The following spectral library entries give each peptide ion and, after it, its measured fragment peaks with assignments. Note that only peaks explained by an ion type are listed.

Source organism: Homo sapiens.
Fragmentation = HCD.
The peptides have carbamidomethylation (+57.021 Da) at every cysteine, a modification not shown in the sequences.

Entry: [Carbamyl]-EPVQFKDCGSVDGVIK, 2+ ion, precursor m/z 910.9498
Masse 129.102, Int. 356 (y1-H2O)
Masse 130.086, Int. 175 (y1-NH3)
Masse 145.061, Int. 98 (a1)
Masse 147.113, Int. 464 (y1)
Masse 169.133, Int. 368 (internal PV-CO)
Masse 173.055, Int. 201 (b1)
Masse 197.128, Int. 295 (internal PV)
Masse 228.134, Int. 128 (internal VQ)
Masse 242.187, Int. 108 (y2-H2O)
Masse 260.196, Int. 566 (y2)
Masse 270.108, Int. 281 (b2)
Masse 272.124, Int. 121 (internal VDG)
Masse 276.171, Int. 104 (internal FK)
Masse 325.186, Int. 999 (internal PVQ)
Masse 359.266, Int. 88 (y3)
Masse 369.177, Int. 112 (b3)
Masse 371.193, Int. 87 (internal VDGV)
Masse 416.286, Int. 578 (y4)
Masse 472.255, Int. 202 (internal PVQF)
Masse 531.315, Int. 130 (y5)
Masse 589.300, Int. 97 (y11++)
Masse 600.353, Int. 79 (internal PVQFK)
Masse 630.383, Int. 101 (y6)
Masse 645.796, Int. 105 (b11++)
Masse 715.379, Int. 105 (internal PVQFKD)
Masse 717.416, Int. 98 (y7)
Masse 717.854, Int. 204 (y13-H2O++)
Masse 726.866, Int. 126 (y13++)
Masse 774.439, Int. 109 (y8)
Masse 824.920, Int. 387 (y15++)
Masse 934.467, Int. 257 (y9)
Masse 1031.489, Int. 97 (y10-H2O)
Masse 1049.491, Int. 473 (y10)
Masse 1177.587, Int. 317 (y11)
Masse 1290.581, Int. 81 (b11)
Masse 1324.657, Int. 363 (y12)
Masse 1435.691, Int. 229 (y13-NH3)
Masse 1452.728, Int. 102 (y13)
Masse 1551.800, Int. 78 (y14)
How sure: almost certain

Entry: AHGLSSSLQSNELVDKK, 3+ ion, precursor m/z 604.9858
Masse 110.072, Int. 144 (H immonium)
Masse 129.102, Int. 327 (y1-H2O)
Masse 130.086, Int. 86 (y1-NH3)
Masse 147.113, Int. 202 (y1)
Masse 181.108, Int. 229 (a2)
Masse 209.103, Int. 999 (b2)
Masse 242.150, Int. 79 (internal LQ)
Masse 244.092, Int. 96 (internal NE)
Masse 244.129, Int. 142 (internal DK)
Masse 266.125, Int. 184 (b3)
Masse 275.207, Int. 574 (y2)
Masse 331.123, Int. 99 (internal SNE)
Masse 357.175, Int. 83 (internal NEL)
Masse 368.191, Int. 113 (b8-H2O++)
Masse 377.198, Int. 96 (b8++)
Masse 379.209, Int. 154 (b4)
Masse 390.234, Int. 301 (y3)
Masse 444.210, Int. 103 (internal SNEL)
Masse 466.241, Int. 123 (b5)
Masse 466.756, Int. 144 (y8++)
Masse 489.303, Int. 253 (y4)
Masse 521.782, Int. 105 (y9-H2O++)
Masse 522.276, Int. 225 (y9-NH3++)
Masse 530.787, Int. 93 (y9++)
Masse 535.266, Int. 97 (b6-H2O)
Masse 553.270, Int. 125 (b6)
Masse 581.308, Int. 278 (y16+++)
Masse 598.983, Int. 114 (parent-H2O+++)
Masse 599.316, Int. 180 (parent-NH3+++)
Masse 602.387, Int. 329 (y5)
Masse 622.293, Int. 673 (b7-H2O)
Masse 640.304, Int. 625 (b7)
Masse 674.360, Int. 92 (y12++)
Masse 717.875, Int. 134 (y13++)
Masse 718.375, Int. 161 (y13++ isotope)
Masse 731.428, Int. 161 (y6)
Masse 735.377, Int. 297 (b8-H2O)
Masse 753.390, Int. 375 (b8)
Masse 774.414, Int. 83 (y14++)
Masse 794.421, Int. 166 (y15-NH3++)
Masse 802.927, Int. 741 (y15++)
Masse 845.473, Int. 341 (y7)
Masse 881.443, Int. 157 (b9)
Masse 915.477, Int. 192 (y8-NH3)
Masse 932.503, Int. 938 (y8)
Masse 968.488, Int. 86 (b10)
Masse 1043.540, Int. 316 (y9-NH3)
Masse 1060.563, Int. 324 (y9)
How sure: almost certain

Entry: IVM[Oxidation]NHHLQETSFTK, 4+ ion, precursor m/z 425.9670
Masse 120.082, Int. 351 (F immonium)
Masse 129.103, Int. 294 (y1-H2O)
Masse 130.087, Int. 197 (y1-NH3)
Masse 147.113, Int. 403 (y1)
Masse 185.165, Int. 425 (a2)
Masse 213.160, Int. 149 (b2)
Masse 230.151, Int. 115 (y2-H2O)
Masse 241.635, Int. 119 (y4++)
Masse 248.161, Int. 524 (y2)
Masse 330.506, Int. 92 (b8+++)
Masse 364.189, Int. 176 (y9+++)
Masse 373.520, Int. 106 (b9+++)
Masse 374.682, Int. 132 (b6++)
Masse 395.230, Int. 480 (y3)
Masse 407.202, Int. 136 (b10+++)
Masse 421.465, Int. 178 (parent-H2O++++)
Masse 421.716, Int. 120 (parent-NH3++++)
Masse 431.224, Int. 90 (b7++)
Masse 482.263, Int. 892 (y4)
Masse 495.256, Int. 471 (b8++)
Masse 496.905, Int. 319 (y12+++)
Masse 529.926, Int. 999 (y13+++)
Masse 545.779, Int. 127 (y9++)
Masse 551.262, Int. 108 (b9-NH3++)
Masse 559.776, Int. 645 (b9++)
Masse 583.310, Int. 245 (y5)
Masse 601.294, Int. 214 (b10-H2O++)
Masse 610.299, Int. 130 (b10++)
Masse 644.811, Int. 110 (b11-H2O++)
Masse 645.313, Int. 148 (b11-H2O++ isotope)
Masse 712.350, Int. 143 (y6)
Masse 744.852, Int. 113 (y12++)
Masse 748.361, Int. 147 (b6)
Masse 861.441, Int. 81 (b7)
How sure: almost certain